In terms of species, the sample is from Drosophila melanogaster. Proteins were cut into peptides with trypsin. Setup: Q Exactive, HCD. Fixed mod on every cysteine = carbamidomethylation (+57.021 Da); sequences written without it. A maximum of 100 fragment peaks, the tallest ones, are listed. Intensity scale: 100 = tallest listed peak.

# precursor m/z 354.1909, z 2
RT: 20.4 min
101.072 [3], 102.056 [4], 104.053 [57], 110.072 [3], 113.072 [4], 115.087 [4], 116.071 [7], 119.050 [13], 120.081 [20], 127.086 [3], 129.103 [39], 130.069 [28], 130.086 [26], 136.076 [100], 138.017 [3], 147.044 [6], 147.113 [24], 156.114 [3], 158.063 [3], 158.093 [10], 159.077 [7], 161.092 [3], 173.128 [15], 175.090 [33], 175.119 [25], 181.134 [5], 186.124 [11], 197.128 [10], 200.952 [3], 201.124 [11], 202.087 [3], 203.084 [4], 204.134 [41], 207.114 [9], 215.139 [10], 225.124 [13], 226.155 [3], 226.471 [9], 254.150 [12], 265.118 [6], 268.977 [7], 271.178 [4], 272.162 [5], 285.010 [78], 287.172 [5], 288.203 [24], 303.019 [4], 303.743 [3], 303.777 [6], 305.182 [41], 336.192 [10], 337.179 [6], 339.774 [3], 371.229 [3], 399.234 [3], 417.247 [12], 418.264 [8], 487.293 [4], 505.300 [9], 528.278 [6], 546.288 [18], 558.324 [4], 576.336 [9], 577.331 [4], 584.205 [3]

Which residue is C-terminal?
Lysine, K.

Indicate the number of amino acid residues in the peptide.
A total of 7 residues.

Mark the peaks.
y1 +K: 147.113
y2 +G: 204.134
y3 +T: 305.182
y4 +L: 418.264
y5 +S: 505.300
y6 +A: 576.336
b2 +MA: 203.084
y1-H2O: 129.103
y1-NH3: 130.086
y2-H2O: 186.124
y3-H2O: 287.172
y4-NH3++: 201.124
y5-H2O: 487.293
y6-H2O: 558.324
a2: 175.090
internal ASL-H2O: 254.150
internal ASL: 272.162
Imm-M: 104.053

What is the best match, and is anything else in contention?
* MASLTGK [0.99]

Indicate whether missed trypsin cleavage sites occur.
No.

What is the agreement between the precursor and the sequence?
The expected m/z is 354.1915, making the error -1.6 ppm.